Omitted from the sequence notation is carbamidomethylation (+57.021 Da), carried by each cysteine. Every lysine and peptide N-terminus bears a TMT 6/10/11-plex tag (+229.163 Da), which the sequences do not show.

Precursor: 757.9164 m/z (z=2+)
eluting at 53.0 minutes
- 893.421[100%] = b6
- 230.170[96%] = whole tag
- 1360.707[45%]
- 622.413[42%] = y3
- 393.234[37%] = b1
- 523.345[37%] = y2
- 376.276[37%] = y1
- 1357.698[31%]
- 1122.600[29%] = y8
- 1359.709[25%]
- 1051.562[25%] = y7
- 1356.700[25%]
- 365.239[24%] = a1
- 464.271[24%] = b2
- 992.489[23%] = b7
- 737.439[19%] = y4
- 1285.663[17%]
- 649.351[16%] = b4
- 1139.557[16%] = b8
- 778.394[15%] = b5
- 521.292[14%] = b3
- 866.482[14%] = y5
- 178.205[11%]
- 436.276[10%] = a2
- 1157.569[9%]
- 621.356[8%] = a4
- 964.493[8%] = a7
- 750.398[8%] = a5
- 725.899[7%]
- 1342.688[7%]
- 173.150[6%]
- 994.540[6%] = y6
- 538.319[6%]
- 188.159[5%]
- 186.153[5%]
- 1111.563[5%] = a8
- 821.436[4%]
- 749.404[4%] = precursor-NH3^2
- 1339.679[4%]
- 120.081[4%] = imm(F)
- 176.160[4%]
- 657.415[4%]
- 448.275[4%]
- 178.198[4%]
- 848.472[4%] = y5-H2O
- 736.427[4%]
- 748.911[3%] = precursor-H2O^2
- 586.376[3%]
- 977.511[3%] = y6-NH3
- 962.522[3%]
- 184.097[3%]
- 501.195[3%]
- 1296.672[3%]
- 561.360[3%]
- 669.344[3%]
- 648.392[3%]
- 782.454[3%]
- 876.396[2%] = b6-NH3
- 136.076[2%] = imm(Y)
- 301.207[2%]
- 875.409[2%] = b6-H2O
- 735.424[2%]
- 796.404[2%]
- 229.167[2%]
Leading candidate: YAGQEDVFK - 99%
Modifications: only the fixed ones; Elemental formula: C64[13C]8H109N13[15N]2O20; Calculated mass: 1513.8182 Da; Measured neutral mass: 1513.818 Da

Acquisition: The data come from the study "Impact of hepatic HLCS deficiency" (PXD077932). The sample under study is from Mus musculus. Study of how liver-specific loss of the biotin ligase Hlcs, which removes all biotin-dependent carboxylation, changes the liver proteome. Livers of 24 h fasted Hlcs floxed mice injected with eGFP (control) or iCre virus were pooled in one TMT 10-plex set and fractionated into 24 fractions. Recorded for this sample: run type: fraction series; material: liver; genotype: Hlcs floxed; time: 24 h fasted; tmt mix: eGFP-injected control and iCre-injected Hlcs liver knockout; fraction: 13. Proteolysis: trypsin. Mass spectrometer: Orbitrap Fusion Lumos. Fragmentation method: HCD.